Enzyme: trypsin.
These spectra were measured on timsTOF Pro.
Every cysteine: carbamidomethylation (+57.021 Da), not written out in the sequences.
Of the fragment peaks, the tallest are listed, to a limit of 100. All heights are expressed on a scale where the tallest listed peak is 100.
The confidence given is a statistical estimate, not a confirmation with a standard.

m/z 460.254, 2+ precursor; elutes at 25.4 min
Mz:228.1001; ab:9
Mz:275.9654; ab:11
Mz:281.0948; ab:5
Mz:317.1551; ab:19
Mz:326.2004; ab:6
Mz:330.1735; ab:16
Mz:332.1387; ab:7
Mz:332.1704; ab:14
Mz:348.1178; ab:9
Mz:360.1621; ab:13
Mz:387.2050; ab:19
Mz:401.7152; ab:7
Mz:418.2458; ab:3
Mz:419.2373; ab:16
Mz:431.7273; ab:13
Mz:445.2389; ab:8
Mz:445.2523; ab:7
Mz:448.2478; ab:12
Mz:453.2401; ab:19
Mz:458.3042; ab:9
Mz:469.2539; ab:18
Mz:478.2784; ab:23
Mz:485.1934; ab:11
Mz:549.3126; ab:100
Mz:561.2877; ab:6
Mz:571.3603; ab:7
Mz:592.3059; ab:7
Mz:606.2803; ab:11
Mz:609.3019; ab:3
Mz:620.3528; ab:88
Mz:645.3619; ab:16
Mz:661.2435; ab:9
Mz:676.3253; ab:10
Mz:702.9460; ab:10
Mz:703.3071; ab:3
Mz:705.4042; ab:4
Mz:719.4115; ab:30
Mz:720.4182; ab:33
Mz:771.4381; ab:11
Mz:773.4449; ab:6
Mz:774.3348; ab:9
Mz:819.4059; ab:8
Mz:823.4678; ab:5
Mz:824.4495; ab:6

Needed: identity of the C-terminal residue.
The residue is arginine (R).

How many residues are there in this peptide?
Residues: 9.

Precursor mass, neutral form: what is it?
The m/z less the proton mass (1.00728), all multiplied by 2, is 918.493 Da.

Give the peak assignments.
478.2784: y4; 549.3126: y5 +A; 620.3528: y6 +A; 719.4115: y7 +V; 773.4449: y8-NH3

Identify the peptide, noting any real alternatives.
EAVAAGFVR
Reliability: very strong, 99%

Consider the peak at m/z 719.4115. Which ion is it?
m/z 719.4115 represents y7, namely the last 7 residues (VAAGFVR), charge 1+.

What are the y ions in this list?
y4, y5, y6 and y7.

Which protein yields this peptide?
Cyclic pyranopterin monophosphate synthase (moaC, B8GWX1), residues 27 to 35.

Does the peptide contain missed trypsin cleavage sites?
The peptide contains none.